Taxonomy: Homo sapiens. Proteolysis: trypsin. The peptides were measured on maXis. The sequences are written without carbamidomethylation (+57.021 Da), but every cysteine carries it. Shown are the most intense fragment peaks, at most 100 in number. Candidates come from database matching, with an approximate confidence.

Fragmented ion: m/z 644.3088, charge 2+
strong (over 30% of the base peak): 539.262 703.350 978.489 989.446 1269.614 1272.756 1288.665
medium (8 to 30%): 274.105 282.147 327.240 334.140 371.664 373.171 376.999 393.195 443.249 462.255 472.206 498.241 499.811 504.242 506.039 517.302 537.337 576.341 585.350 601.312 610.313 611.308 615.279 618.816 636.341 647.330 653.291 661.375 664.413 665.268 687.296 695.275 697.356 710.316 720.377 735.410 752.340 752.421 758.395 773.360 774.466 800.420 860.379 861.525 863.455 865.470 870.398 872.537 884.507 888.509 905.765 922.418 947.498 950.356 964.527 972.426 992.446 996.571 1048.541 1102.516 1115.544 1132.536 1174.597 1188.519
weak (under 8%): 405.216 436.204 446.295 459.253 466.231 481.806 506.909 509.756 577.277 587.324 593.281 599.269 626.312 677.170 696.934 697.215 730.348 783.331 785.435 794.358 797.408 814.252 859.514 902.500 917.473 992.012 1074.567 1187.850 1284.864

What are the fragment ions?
{"989.45": "y8", "539.26": "y4", "773.36": "y6", "992.45": "b9-H2O", "282.15": "b3-NH3", "1102.52": "y9", "593.28": "y5-NH3"}

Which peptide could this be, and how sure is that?
- NALESYAFNMK [0.99]

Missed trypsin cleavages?
None present.